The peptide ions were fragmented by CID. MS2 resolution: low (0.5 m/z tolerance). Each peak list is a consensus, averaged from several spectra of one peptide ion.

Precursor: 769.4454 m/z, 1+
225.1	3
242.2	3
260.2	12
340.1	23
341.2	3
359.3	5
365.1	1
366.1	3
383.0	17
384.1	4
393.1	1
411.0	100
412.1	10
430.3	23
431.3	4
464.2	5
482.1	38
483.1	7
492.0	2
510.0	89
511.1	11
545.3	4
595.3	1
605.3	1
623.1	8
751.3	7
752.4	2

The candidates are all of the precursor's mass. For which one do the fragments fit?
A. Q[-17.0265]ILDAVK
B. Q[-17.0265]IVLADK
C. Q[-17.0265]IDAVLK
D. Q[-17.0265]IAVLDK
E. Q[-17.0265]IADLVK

C
Tally of matched b and y ions: 3 for A, 3 for B, 9 for C, 3 for D and 5 for E.

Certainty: secure
Assignments: 411.0 [b4] | 482.1 [a5] | 430.3 [y4] | 340.1 [b3] | 260.2 [y2] | 412.1 [b4 13C] | 545.3 [y5] | 431.3 [y4 13C] | 242.2 [y2-18]